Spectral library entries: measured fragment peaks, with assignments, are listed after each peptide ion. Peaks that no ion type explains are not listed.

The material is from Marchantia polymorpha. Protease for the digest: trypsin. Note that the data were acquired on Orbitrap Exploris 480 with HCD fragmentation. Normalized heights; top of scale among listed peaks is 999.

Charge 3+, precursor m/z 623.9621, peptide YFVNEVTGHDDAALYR
120.081 , 469 "immonium F";
136.075 , 999 "immonium Y";
175.119 , 116 "y1";
214.118 , 83 "VN internal";
216.098 , 54 "NE-CO internal";
244.092 , 172 "NE internal";
283.144 , 683 "a2";
311.139 , 184 "b2";
321.156 , 60 "y2-NH3";
343.161 , 145 "VNE internal";
480.728 , 124 "y8++";
509.239 , 109 "y9++";
559.765 , 239 "y10++";
593.343 , 125 "y5";
609.296 , 71 "y11++";
673.817 , 73 "y12++";
708.369 , 102 "y6";
722.326 , 102 "y13-NH3++";
730.840 , 117 "y13++";
731.343 , 171 "y13++ isotope";
780.377 , 142 "y14++";
823.391 , 213 "y7";
960.448 , 129 "y8";
1017.469 , 234 "y9";
1118.519 , 360 "y10"
How sure: 99%

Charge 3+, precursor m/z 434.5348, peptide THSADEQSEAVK
129.102 , 225 "y1-H2O";
130.086 , 355 "y1-NH3";
147.113 , 635 "y1";
217.082 , 220 "SE internal";
239.113 , 999 "b2";
246.180 , 254 "y2";
288.118 , 462 "SEA internal";
308.135 , 133 "b3-H2O";
317.218 , 392 "y3";
326.145 , 270 "b3";
379.173 , 238 "b4-H2O";
397.182 , 153 "b4";
446.261 , 222 "y4";
512.209 , 718 "b5";
533.292 , 654 "y5";
623.242 , 168 "b6-H2O";
641.252 , 269 "b6";
643.343 , 121 "y6-H2O";
644.327 , 227 "y6-NH3"
How sure: 99%

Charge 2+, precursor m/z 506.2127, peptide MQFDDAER
120.081 , 162 "immonium F";
158.092 , 45 "y1-NH3";
175.119 , 297 "y1";
243.079 , 157 "b2-NH3";
260.106 , 222 "b2";
375.198 , 318 "y3";
378.129 , 43 "FDD internal";
431.687 , 157 "y7-H2O++";
490.224 , 357 "y4";
605.251 , 304 "y5";
752.319 , 999 "y6";
862.367 , 57 "y7-H2O";
863.351 , 334 "y7-NH3";
880.377 , 174 "y7"
How sure: 99%